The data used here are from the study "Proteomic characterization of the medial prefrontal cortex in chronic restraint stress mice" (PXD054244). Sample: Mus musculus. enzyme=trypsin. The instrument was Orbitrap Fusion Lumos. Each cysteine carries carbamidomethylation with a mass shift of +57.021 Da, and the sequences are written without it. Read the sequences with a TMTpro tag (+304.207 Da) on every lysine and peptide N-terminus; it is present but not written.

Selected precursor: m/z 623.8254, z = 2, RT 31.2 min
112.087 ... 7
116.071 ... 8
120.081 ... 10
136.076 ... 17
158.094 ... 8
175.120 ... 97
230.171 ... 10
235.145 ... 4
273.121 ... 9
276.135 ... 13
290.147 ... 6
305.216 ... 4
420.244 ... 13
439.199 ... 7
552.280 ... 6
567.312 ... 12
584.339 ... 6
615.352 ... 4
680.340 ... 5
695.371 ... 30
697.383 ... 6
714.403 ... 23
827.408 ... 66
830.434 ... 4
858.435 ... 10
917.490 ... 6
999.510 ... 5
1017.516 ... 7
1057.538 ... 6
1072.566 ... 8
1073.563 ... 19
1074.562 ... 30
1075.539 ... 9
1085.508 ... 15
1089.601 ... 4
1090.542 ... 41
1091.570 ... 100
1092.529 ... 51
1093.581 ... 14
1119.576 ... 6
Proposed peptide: DFQYVDR
P(correct): 99%
PTMs: only the fixed ones
Molecular formula: C50[13C]7H84N12[15N]2O17
Calculated monoisotopic mass: 1245.6314 Da
Error: +3.9 ppm
Explained intensity: 45%
Cleavages seen: 6 of 6
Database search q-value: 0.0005
Protein: Epsin-1 (Epn1, Q80VP1)
Residues: 108-114
Taxon: Mus musculus
Precursor neutral mass: 1245.636 Da
Stretches of unproven order: none
Fragment matches:
- 175.120: y(1)
- 827.408: y(6)
- 695.371: b(3)
- 136.076: imm(Y)
- 420.244: b(1)
- 276.135: internal-FQ
- 567.312: b(2)
- 858.435: b(4)
- 120.081: imm(F)
- 273.121: y(2)-17
- 158.094: y(1)-17
- 112.087: imm(R-17)
- 439.199: internal-FQY
- 290.147: y(2)
- 552.280: y(4)
- 680.340: y(5)
- 305.216: intact tag